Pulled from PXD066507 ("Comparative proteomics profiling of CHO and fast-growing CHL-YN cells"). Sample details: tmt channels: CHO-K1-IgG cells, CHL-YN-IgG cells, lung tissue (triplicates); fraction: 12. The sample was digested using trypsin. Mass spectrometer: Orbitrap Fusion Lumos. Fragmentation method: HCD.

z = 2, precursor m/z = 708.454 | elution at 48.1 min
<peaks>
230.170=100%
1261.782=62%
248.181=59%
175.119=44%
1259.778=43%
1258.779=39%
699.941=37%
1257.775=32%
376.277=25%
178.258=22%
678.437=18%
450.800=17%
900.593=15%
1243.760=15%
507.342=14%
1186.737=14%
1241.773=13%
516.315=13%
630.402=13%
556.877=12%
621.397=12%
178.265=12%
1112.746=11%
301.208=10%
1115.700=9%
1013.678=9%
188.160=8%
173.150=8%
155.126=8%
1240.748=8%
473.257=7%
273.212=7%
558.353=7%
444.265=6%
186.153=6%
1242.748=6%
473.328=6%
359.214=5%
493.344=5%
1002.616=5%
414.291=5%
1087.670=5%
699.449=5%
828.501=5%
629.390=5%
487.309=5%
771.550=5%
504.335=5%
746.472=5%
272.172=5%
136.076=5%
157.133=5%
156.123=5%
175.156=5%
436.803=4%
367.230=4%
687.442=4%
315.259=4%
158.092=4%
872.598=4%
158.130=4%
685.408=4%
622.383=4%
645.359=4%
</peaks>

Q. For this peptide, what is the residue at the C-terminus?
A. Residue: arginine (R).

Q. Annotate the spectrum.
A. 175.119 (y1), 516.315 (y4), 645.359 (y5), 1002.616 (y6), 1115.700 (y7), 558.353 (y7²⁺), 301.208 (b1), 414.291 (b2), 771.550 (b3), 900.593 (b4), 450.800 (b4²⁺), 1013.678 (b5), 507.342 (b5²⁺), 1112.746 (b6), 556.877 (b6²⁺), 621.397 (b7²⁺), 158.092 (y1-NH3), 273.212 (a1), 872.598 (a4), 699.449 (precursor-H2O²⁺), 699.941 (precursor-NH3²⁺), 230.170 (whole tag)

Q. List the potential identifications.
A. [+229.1629]-ALK[+229.1629]EIVER
Confidence in the match: 0.99
Alternatives: none